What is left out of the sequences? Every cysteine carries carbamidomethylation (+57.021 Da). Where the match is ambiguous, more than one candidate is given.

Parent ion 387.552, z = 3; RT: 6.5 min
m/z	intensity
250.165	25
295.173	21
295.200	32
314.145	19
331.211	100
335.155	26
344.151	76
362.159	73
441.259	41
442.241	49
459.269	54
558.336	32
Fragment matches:
mz,ion
331.211,y3 +GVR
459.269,y4 +Q
558.336,y5 +V
362.159,b3 +SHH
441.259,y4-H2O
442.241,y4-NH3
344.151,b3-H2O
Sequences that fit: {"SHHLQVQGVR": "probable"}
Modifications: none; Calculated monoisotopic mass: 1159.6210 Da; Backbone bonds with an ion: 4 of 9; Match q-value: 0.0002; Precursor neutral mass: 1159.634 Da; Order taken from the database: S1-H3, L4-Q5, G8-R10

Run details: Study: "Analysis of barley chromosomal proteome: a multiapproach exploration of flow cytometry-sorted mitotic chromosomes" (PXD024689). The sample was sourced from Hordeum vulgare. Sample conditions: strain: Morex. Digestion was done with trypsin. Instrument used: maXis.